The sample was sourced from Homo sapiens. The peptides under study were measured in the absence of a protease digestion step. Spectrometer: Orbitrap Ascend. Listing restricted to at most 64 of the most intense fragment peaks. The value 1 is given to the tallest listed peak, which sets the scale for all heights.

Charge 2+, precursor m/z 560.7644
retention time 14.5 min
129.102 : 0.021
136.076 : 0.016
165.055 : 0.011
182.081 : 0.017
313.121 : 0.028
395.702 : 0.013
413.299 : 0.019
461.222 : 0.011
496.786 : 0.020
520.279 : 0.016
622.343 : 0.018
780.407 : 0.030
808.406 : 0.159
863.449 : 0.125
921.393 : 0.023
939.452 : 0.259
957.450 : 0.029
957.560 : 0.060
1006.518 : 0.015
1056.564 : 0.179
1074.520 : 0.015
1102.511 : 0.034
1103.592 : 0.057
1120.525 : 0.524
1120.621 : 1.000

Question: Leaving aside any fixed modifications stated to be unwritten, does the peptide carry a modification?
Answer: None to report.

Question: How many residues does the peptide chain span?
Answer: Residues: 9.

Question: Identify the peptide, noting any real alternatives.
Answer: AKRHEGEMY
Probability correct: 0.99

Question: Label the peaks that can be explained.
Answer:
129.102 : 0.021 n/a
136.076 : 0.016 Imm-Y
165.055 : 0.011 n/a
182.081 : 0.017 y1
313.121 : 0.028 y2
395.702 : 0.013 b7-18^2
413.299 : 0.019 n/a
461.222 : 0.011 b8-18^2
496.786 : 0.020 n/a
520.279 : 0.016 n/a
622.343 : 0.018 b5
780.407 : 0.030 a7
808.406 : 0.159 b7
863.449 : 0.125 n/a
921.393 : 0.023 y7
939.452 : 0.259 b8
957.450 : 0.029 n/a
957.560 : 0.060 n/a
1006.518 : 0.015 n/a
1056.564 : 0.179 n/a
1074.520 : 0.015 n/a
1102.511 : 0.034 n/a
1103.592 : 0.057 n/a
1120.525 : 0.524 parent
1120.621 : 1.000 n/a